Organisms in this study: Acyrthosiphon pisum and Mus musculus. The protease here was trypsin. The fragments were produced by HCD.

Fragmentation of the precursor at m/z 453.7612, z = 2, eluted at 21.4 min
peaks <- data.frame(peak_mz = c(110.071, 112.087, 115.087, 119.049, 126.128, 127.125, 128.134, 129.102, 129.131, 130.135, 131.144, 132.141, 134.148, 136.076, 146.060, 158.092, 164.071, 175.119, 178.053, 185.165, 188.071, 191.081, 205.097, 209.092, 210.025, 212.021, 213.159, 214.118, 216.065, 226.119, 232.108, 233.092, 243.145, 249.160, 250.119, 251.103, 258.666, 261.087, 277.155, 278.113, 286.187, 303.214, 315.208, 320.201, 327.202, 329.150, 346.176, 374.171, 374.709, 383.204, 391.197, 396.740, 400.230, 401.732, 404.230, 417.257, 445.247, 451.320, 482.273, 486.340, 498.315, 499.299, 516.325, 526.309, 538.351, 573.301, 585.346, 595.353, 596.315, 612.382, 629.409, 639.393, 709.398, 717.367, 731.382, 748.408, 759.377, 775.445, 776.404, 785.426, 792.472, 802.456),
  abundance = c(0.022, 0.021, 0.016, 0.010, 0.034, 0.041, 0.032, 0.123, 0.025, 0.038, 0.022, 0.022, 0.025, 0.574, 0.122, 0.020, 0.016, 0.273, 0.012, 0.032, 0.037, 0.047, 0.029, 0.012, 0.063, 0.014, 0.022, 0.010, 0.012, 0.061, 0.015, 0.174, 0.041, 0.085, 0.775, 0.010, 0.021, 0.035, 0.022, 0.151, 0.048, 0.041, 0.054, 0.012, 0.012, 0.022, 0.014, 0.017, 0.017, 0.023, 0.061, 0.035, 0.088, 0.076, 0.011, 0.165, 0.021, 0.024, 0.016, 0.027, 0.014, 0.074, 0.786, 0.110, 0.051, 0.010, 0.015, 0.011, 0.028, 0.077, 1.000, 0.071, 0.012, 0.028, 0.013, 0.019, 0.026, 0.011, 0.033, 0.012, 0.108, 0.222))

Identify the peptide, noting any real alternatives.
NYIVNKR
Assignment confidence: high, 99%

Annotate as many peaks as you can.
mz,ion
112.087,imm(R-NH3)
136.076,imm(Y)
158.092,y1-NH3
175.119,y1
185.165,int(IV-CO)
213.159,int(IV)
214.118,int(VN)
243.145,int(NK)
249.160,int(YI-CO)
250.119,a2
258.666,y4++
261.087,b2-NH3
277.155,int(YI)
278.113,b2
286.187,y2-NH3
303.214,y2
315.208,y5++
327.202,int(IVN)
374.171,b3-NH3
391.197,b3
396.740,y6++
400.230,y3-NH3
417.257,y3
445.247,parent-NH3++
498.315,y4-H2O
499.299,y4-NH3
516.325,y4
612.382,y5-NH3
629.409,y5
775.445,y6-NH3
792.472,y6

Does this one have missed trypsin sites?
Yes; the enzyme missed 1, after K6.